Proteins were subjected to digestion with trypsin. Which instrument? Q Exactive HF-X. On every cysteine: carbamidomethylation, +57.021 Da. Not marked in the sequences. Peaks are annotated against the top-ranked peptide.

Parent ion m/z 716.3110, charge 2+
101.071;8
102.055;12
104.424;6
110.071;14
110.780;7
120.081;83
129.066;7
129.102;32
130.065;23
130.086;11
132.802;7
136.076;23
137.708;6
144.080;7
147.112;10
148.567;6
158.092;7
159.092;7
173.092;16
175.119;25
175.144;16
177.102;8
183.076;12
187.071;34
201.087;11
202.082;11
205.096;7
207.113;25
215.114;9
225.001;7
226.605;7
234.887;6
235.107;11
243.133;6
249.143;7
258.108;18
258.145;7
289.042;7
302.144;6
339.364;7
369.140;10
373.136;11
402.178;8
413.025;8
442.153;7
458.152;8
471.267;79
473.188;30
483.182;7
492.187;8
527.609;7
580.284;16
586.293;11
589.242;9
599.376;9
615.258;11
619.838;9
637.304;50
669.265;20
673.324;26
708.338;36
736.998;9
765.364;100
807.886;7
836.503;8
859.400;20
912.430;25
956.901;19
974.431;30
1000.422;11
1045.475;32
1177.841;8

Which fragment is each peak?
y1 +R 175.119 | y4 +PQA 471.267 | y5 +D 586.293 | y6 +S 673.324 | y7 +W 859.400 | y8 +D 974.431 | y9 +A 1045.475 | b2 +EA 201.087 | b3 +G 258.108 | y1-NH3 158.092 | b2-H2O 183.076 | b4-H2O 369.140 | a1 102.055 | a2 173.092 | internal GEAD 373.136 | immonium Q 101.071 | immonium W 159.092

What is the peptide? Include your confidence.
#1 EAGEADWSDPQAR	high